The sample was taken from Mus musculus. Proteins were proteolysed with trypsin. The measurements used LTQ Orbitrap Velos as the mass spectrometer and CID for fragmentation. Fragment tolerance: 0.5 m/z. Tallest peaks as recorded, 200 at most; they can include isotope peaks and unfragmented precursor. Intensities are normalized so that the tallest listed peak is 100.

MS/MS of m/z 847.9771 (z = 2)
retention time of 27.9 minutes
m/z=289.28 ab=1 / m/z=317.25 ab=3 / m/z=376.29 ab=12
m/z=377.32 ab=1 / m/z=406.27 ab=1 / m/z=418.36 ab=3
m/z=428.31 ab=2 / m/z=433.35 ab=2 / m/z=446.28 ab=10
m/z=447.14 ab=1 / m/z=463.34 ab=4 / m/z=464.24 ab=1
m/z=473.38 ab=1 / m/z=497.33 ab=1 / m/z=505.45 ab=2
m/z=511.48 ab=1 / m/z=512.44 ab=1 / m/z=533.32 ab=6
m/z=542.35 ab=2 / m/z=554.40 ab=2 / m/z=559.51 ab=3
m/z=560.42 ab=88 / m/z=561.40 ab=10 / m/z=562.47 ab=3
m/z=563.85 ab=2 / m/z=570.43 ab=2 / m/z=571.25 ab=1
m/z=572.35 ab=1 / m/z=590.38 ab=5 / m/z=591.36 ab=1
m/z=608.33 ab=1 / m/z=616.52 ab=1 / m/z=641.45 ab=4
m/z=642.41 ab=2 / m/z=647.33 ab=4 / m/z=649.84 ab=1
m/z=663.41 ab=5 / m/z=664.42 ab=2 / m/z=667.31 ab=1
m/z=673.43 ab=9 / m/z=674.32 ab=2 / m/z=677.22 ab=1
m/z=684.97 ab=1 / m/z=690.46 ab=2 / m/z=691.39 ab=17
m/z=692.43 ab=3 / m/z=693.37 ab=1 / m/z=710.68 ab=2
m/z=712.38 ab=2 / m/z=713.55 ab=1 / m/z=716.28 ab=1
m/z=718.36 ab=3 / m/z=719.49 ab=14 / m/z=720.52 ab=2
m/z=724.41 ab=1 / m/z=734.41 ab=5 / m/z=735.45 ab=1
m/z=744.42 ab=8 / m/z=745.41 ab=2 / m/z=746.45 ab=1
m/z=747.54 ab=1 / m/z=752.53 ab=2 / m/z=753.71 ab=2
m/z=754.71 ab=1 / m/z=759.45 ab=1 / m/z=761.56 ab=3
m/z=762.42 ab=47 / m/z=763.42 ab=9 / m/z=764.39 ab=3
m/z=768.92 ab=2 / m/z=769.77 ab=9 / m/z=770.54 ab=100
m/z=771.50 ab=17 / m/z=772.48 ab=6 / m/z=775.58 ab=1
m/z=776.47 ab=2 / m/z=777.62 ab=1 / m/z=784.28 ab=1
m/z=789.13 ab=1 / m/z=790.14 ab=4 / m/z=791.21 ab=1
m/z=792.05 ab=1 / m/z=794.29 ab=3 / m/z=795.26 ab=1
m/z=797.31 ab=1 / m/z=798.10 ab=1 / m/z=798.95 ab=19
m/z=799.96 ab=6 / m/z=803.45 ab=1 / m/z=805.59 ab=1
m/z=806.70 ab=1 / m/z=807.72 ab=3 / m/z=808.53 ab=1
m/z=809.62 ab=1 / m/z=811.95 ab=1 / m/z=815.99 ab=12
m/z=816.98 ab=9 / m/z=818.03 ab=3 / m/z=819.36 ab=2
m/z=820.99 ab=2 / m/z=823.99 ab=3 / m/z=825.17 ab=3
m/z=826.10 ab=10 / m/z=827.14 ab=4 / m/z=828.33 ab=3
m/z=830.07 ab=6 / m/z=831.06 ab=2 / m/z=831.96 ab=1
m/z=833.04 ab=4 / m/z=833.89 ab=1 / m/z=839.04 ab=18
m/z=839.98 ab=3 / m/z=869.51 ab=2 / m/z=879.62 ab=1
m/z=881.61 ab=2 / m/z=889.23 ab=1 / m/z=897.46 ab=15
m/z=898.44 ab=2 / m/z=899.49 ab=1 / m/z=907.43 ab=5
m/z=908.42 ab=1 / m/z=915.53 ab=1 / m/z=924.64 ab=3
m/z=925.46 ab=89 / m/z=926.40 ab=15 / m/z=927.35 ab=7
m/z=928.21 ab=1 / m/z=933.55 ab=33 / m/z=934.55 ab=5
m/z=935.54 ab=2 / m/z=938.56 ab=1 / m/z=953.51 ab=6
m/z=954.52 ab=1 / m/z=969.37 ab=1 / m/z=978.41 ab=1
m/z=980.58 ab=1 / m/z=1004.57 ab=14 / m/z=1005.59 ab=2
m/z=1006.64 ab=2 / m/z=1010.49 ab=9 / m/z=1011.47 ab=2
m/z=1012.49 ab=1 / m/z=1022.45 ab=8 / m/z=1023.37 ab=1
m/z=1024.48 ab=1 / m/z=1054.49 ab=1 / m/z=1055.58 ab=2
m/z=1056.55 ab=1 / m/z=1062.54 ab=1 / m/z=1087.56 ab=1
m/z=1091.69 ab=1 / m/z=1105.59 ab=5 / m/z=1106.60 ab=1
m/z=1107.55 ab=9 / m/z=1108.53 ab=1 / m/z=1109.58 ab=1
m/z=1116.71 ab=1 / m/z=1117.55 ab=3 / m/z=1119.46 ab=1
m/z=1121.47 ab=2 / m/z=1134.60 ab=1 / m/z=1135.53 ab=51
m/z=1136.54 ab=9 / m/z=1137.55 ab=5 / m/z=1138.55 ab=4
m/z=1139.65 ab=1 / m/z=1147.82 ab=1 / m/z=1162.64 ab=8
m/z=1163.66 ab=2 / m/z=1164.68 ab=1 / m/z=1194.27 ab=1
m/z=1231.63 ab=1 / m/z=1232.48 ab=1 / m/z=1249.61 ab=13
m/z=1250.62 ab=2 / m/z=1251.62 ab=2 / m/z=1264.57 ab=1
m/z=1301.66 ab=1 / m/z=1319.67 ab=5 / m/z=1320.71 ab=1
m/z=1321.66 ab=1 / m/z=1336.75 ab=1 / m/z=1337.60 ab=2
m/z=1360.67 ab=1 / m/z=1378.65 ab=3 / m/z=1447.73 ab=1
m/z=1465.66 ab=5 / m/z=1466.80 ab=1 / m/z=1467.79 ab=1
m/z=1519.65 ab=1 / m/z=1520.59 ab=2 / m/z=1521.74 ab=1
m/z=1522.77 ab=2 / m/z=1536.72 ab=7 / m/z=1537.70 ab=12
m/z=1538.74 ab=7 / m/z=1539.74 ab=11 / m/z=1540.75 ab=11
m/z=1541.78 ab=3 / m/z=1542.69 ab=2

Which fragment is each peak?
376.29 → y1+
463.34 → y2+
560.42 → y3+
673.43 → y4+
770.54 → y5+
933.55 → y6+
1004.57 → y7+
1105.59 → y8+
1162.64 → y9+
1249.61 → y10+
317.25 → b1+
446.28 → b2+
533.32 → b3+
590.38 → b4+
691.39 → b5+
762.42 → b6+
925.46 → b7+
1022.45 → b8+
1135.53 → b9+
1319.67 → b11+
542.35 → y3-H2O+
752.53 → y5-H2O+
744.42 → b6-H2O+
907.43 → b7-H2O+
1117.55 → b9-H2O+
418.36 → a2+
505.45 → a3+
663.41 → a5+
734.41 → a6+
897.46 → a7+
839.04 → prec-H2O++
377.32 → y1+ iso1
447.14 → b2+ iso1
464.24 → y2+ iso1
561.40 → y3+ iso1
591.36 → b4+ iso1
692.43 → b5+ iso1
745.41 → b6-H2O+ iso1
763.42 → b6+ iso1
771.50 → y5+ iso1
908.42 → b7-H2O+ iso1
926.40 → b7+ iso1
934.55 → y6+ iso1
1005.59 → y7+ iso1
1023.37 → b8+ iso1
1106.60 → y8+ iso1
1136.54 → b9+ iso1
1163.66 → y9+ iso1
1250.62 → y10+ iso1
1320.71 → b11+ iso1

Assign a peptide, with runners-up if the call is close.
(tmt)-SESGTAYPLPSK(tmt), probability 0.99